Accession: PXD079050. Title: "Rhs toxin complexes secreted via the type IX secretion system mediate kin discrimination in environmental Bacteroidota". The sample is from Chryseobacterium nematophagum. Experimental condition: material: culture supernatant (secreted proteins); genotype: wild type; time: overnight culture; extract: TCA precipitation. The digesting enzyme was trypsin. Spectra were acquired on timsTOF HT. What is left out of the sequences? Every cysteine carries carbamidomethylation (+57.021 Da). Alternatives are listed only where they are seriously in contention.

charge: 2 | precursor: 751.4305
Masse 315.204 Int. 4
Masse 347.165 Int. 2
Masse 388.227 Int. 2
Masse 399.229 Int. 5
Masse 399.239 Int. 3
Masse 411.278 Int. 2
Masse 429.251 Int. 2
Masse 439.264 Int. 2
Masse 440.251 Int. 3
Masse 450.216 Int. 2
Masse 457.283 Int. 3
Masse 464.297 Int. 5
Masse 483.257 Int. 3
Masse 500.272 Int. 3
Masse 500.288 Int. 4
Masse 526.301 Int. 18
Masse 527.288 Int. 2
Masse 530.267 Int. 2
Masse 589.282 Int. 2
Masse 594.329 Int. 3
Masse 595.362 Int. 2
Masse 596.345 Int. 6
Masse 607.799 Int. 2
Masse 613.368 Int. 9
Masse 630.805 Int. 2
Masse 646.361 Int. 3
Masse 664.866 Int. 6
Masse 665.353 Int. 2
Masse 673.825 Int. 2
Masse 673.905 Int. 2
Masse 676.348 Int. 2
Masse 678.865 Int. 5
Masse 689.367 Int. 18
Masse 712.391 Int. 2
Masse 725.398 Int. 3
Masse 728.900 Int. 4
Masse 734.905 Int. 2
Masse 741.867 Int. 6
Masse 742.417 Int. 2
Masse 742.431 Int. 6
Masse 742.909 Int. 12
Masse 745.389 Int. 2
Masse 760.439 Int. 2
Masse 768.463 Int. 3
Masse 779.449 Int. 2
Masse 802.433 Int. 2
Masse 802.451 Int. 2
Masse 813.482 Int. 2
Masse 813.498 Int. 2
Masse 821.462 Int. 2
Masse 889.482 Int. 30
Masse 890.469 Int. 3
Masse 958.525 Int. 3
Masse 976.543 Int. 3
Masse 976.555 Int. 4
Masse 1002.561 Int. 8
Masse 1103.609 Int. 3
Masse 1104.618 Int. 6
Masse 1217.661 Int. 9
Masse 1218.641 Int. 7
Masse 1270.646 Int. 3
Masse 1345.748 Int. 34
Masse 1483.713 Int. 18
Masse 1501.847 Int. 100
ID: GVKNTISIYPNPAK
Conf.: near certain, 99%
Molecular formula: C68H112N18O20
Error: +10.9 ppm
Share of listed intensity explained: 68%
Bonds covered: 10 of 13
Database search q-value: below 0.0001
From protein: T9SS C-terminal target domain-containing protein (D1632_13320, A0A3M7L755)
Protein positions: 783-796
Neutral mass: 1500.846 Da
Residues the ladder does not order: G1-V2, P12-K14
Fragment ions: 315.204 -> y3+, 399.239 -> b4+, 429.251 -> y4+, 483.257 -> b5-NH3+, 500.288 -> b5+, 526.301 -> y5+, 594.329 -> b11++, 595.362 -> b6-H2O+, 596.345 -> b6-NH3+, 613.368 -> b6+, 664.866 -> y12-NH3++, 689.367 -> y6+, 742.417 -> p-H2O++, 742.909 -> p-NH3++, 802.451 -> y7+, 813.482 -> b8+, 889.482 -> y8+, 958.525 -> b9-H2O+, 976.543 -> b9+, 1002.561 -> y9+, 1103.609 -> y10+, 1217.661 -> y11+, 1345.748 -> y12+, 1501.847 -> p+